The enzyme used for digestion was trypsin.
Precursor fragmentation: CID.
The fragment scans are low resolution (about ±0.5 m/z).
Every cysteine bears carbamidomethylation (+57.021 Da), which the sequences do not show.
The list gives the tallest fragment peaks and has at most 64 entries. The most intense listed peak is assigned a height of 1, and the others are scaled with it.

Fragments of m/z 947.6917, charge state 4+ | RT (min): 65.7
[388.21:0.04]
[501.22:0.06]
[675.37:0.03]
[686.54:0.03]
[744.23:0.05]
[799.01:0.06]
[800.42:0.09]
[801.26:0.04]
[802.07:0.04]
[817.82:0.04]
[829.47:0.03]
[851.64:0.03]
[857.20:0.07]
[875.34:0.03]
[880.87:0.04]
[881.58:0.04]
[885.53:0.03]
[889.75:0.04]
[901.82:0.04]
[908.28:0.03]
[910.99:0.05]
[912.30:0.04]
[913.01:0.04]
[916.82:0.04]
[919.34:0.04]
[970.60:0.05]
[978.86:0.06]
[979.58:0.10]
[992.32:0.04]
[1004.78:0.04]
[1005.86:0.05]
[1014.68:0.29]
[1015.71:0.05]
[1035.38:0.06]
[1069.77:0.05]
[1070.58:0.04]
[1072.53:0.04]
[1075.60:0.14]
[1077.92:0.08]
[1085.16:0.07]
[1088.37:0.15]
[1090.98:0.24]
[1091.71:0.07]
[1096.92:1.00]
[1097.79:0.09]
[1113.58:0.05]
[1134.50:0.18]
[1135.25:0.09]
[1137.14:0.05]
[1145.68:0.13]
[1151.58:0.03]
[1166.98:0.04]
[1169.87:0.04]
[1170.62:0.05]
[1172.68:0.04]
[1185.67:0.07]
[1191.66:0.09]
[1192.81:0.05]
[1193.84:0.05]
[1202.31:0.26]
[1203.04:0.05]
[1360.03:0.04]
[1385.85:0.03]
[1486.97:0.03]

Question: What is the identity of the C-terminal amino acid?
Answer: Residue: lysine (K).

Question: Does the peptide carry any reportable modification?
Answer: Yes, specifically oxidation on M16.

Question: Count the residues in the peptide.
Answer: Peptide length = 35 residues.

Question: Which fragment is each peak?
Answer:
mz,ion
889.75,y_8
1004.78,y_9
1091.71,y_10
1088.37,y_20^2
1202.31,y_22^2
1077.92,y_29^3
1096.92,y_30^3
1134.50,y_31^3
1191.66,y_33^3
388.21,b_4
501.22,b_5
686.54,b_7
1185.67,b_11
1385.85,b_13
1151.58,b_21^2
800.42,y_7-H2O or y_15^2
1014.68,y_19^2 or b_29^3
1090.98,y_30-H2O^3 or y_30-NH3^3

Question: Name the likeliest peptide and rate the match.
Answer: DTGNIGQERVDTVNNM(+15.99)ADELINSGHSDAATIAEWK (almost certain)

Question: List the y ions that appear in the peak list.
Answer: y8, y9, y10, y20, y22, y29, y30, y31 and y33.

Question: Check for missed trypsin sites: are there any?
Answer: Missed after R9; count 1.

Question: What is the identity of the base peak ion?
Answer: The peak at m/z 1096.92 is assigned to y_30^3, which represents the last 30 residues (GQERVDTVNNMADELINSGHSDAATIAEWK), charge 3+.